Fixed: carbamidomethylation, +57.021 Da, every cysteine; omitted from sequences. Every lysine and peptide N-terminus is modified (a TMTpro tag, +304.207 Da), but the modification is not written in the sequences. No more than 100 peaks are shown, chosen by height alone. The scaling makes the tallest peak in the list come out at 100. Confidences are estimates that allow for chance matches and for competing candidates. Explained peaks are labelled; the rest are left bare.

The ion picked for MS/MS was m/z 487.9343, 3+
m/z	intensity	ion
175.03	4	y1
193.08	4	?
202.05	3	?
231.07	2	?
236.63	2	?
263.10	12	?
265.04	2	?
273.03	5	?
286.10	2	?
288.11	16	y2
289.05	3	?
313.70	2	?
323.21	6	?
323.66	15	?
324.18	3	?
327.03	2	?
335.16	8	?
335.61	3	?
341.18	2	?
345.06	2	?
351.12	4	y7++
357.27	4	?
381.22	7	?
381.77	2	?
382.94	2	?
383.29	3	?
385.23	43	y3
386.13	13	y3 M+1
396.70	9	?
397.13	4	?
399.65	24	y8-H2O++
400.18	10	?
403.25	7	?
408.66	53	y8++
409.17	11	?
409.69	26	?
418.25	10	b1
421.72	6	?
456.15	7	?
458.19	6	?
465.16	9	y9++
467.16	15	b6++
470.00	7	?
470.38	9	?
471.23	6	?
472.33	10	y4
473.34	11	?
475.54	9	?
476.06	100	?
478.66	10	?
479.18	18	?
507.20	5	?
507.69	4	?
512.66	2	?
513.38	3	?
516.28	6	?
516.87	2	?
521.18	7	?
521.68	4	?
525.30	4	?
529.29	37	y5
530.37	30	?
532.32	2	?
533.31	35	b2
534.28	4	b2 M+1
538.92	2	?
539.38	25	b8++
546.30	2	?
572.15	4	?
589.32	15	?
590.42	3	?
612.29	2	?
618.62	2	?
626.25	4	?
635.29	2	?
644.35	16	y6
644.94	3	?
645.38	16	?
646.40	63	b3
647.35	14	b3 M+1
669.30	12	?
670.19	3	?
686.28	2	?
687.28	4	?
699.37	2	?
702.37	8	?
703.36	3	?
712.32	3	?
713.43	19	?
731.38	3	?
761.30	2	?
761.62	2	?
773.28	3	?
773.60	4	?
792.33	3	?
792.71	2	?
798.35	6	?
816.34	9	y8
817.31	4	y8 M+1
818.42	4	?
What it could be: {"IDIN(+0.98)GDGSPLR": 0.90}
Elemental formula: C56[13C]7H105N15[15N]2O22 | Calculated monoisotopic mass: 1460.7796 Da | Share of listed intensity explained: 42% | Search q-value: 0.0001 | Order not shown by the fragments: none

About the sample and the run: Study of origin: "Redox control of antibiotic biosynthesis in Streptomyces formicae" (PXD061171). This sample is of Streptomyces formicae origin. Sample details: material: whole-cell biomass; medium: SFM agar; time: 5 days growth. enzyme=trypsin. Instrument: Orbitrap Eclipse, CID. Fragment tolerance: 0.5 m/z.